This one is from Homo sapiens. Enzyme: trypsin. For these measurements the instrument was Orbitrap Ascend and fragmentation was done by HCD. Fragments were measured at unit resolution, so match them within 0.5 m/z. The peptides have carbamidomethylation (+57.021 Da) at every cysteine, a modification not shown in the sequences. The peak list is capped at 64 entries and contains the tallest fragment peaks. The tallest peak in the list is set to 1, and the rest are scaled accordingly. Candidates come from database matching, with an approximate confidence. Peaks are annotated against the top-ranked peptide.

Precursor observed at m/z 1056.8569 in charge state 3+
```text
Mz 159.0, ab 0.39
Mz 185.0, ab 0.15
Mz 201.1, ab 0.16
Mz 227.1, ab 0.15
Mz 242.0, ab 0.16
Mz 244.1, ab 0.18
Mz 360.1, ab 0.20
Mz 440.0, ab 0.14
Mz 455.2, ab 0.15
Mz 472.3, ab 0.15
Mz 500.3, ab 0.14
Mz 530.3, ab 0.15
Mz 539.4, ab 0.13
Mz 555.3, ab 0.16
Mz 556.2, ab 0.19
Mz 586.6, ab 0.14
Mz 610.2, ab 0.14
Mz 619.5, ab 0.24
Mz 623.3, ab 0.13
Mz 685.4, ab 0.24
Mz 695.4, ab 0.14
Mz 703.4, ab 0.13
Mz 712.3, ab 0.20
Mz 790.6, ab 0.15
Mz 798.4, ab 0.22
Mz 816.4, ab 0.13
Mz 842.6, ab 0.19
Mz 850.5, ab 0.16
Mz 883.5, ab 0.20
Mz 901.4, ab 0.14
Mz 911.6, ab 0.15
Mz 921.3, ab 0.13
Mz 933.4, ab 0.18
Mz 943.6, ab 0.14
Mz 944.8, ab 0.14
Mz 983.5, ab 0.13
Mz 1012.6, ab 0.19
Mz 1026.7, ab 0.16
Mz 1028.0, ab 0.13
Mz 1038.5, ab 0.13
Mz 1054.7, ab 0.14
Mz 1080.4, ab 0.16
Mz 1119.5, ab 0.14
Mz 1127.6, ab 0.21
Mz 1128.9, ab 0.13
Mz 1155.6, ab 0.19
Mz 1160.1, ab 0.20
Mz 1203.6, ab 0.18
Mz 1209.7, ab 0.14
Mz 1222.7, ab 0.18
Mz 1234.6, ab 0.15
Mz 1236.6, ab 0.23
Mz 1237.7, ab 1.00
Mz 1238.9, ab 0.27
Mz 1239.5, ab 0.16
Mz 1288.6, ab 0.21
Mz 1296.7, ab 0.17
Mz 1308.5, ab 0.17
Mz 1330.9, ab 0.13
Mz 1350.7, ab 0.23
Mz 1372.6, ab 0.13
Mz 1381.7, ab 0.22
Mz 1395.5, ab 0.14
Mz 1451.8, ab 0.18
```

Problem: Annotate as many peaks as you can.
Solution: 185.0 y1, 242.0 y2, 685.4 y6, 798.4 y7, 911.6 y8, 1026.7 y9, 1237.7 y11, 619.5 y11 2+, 1350.7 y12, 1451.8 y13, 1160.1 y21 2+, 1203.6 y22 2+, 1296.7 y24 2+, 1381.7 y26 2+, 921.3 b9, 1234.6 b12-NH3, 850.5 b8 or b16-H2O 2+, 159.0 immonium W, 1238.9 y11 iso1

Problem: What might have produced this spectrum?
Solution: GYWGLDASAQTTSHELTIPNDLIGCIIGR[Label:13C(6)15N(4)]
Estimated probability: 99%
Other possibilities: none in contention

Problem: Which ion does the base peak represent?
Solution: The m/z 1237.7 peak is y11, meaning the last 11 residues (PNDLIGCIIGR), charge 1+.

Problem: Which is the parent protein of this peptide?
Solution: Poly(rC)-binding protein 2 (PCBP2, Q15366), residues 277 to 305.

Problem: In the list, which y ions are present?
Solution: y1, y2, y6, y7, y8, y9, y11, y12, y13, y21, y22, y24 and y26.